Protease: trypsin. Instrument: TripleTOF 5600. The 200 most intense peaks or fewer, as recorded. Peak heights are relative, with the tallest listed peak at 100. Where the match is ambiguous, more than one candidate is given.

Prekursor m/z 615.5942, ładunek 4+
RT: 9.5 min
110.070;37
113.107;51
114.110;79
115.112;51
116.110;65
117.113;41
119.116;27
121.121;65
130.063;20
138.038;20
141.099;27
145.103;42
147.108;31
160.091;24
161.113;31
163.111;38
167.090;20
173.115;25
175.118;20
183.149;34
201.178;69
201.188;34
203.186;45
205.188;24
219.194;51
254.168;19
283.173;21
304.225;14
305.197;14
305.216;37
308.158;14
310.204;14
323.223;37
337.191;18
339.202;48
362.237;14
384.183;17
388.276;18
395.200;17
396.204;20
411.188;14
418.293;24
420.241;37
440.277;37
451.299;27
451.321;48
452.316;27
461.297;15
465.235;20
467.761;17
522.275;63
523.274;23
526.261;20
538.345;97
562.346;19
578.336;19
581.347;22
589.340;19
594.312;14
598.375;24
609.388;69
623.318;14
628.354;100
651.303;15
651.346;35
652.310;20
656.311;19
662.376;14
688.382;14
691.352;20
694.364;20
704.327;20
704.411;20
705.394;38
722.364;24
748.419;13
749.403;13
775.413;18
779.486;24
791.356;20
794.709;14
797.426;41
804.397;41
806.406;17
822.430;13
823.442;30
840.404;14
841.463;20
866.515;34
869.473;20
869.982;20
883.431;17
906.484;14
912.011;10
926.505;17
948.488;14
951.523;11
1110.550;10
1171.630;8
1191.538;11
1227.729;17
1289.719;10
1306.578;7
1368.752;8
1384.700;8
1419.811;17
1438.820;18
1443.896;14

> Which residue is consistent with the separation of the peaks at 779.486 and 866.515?
The observed gap, 87.029, agrees with the residue mass of serine (S), 87.032.

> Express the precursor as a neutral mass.
2458.348 Da = 4 × (m/z − 1.00728).

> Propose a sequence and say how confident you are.
1. (+304.21)-DSSGATK(+304.21)PIQSGLASK(+304.21) [99%]

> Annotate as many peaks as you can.
y1 451.321, y2 538.345, y3 609.388, y3^2 305.197, y5 779.486, y6 866.515, b1 420.241, b3 594.312, b4 651.346, b5 722.364, b6 823.442, b7^2 628.354, b10^2 797.426, b12^2 869.473, b5-H2O 704.327, a5 694.364, int. PIQ 339.202, cleaved tag 305.216, reporter 113.107, reporter 114.110, reporter 115.112, reporter 116.110, reporter 117.113, reporter 119.116, reporter 121.121, y1 isotope 452.316, b12^2 isotope 869.982